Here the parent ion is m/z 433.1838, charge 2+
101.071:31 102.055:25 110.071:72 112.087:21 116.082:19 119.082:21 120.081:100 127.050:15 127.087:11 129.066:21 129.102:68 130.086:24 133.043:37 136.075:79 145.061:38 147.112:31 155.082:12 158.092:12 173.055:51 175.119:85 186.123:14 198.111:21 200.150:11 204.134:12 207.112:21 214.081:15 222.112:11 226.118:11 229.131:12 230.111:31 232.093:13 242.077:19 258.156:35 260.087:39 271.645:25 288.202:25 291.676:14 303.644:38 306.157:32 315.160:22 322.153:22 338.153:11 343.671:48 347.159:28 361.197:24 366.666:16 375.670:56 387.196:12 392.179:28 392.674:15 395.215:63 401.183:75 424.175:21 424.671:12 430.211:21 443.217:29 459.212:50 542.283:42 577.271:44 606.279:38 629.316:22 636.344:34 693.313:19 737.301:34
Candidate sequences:
* DGSFHM[+15.9949]R, confident
Modifications: oxidation on M6; Molecular formula: C35H52N12O12S; Error: -2.1 ppm; Share of listed intensity explained: 56%; Bonds covered: 6 of 6; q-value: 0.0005; Taxon: Marchantia polymorpha; Precursor neutral mass: 864.353 Da; Stretches of unproven order: none
Explained peaks: 110.071 -> immonium H, 112.087 -> immonium R-NH3, 120.081 -> immonium F, 145.061 -> a2+, 158.092 -> y1-NH3+, 173.055 -> b2+, 175.119 -> y1+, 232.093 -> a3+, 242.077 -> b3-H2O+, 258.156 -> y2-CH4SO+, 260.087 -> b3+, 271.645 -> y4-CH4SO++, 303.644 -> y4++, 315.160 -> y5-CH4SO++, 322.153 -> y2+, 338.153 -> y5-H2O++, 343.671 -> y6-CH4SO++, 347.159 -> y5++, 366.666 -> y6-H2O++, 375.670 -> y6++, 395.215 -> y3-CH4SO+, 401.183 -> prec-CH4SO++, 424.175 -> prec-H2O++, 424.671 -> prec-NH3++, 459.212 -> y3+, 542.283 -> y4-CH4SO+, 606.279 -> y4+, 629.316 -> y5-CH4SO+, 693.313 -> y5+

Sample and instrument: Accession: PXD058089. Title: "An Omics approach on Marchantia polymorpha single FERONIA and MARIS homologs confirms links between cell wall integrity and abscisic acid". Sampled organism(s): Marchantia polymorpha. The sample: run type: fraction series; material: thallus with rhizoids; pooled conditions: Tak-1, Tak-2, Mpfer-1, Mpmri-1; extract: strong cation exchange fractionation; fraction: SCX fraction 8. Digestion enzyme: trypsin. Acquisition details: instrument Q Exactive Plus, fragmentation HCD.